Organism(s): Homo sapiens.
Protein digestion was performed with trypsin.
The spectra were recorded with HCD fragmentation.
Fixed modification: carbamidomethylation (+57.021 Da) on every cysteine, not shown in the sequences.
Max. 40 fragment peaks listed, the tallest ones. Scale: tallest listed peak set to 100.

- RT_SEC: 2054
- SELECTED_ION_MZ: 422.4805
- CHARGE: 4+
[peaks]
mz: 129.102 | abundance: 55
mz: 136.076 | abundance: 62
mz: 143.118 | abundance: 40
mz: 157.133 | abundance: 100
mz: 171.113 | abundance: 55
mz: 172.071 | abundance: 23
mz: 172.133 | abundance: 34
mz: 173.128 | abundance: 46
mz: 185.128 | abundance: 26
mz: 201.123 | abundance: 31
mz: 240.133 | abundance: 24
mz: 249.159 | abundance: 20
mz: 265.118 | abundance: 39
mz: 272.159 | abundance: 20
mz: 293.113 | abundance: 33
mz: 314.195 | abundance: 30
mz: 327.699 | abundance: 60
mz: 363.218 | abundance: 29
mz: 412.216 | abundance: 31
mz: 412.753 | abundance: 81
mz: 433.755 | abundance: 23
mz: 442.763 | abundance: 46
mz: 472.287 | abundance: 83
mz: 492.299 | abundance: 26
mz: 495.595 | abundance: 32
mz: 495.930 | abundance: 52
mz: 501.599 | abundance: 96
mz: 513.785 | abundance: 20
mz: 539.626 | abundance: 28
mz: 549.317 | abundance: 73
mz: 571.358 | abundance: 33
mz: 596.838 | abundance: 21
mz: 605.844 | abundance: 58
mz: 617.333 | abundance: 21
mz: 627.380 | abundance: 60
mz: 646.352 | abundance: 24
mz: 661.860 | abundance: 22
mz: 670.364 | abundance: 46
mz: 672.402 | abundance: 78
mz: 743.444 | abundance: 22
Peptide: ALYEALKEN(+0.98)EKLHK
Conf.: 90%
Mods: deamidation on N9
Calculated mass: 1685.8988 Da
Error: -3.5 ppm
Backbone bonds with an ion: 5 of 13
Protein match: Geminin (GMNN, O75496)
Position in protein: 109-122
Neutral mass: 1685.893 Da
Stretches of unproven order: A1-L2, A5-L6, K7-N9, E10-K14
Ion assignments: 129.10 [y1-H2O] | 136.08 [imm. Y] | 157.13 [a2] | 185.13 [b2] | 327.70 [y5++] | 501.60 [y12+++] | 513.79 [y8++] | 596.84 [y10-H2O++] | 605.84 [y10++] | 670.36 [y11++]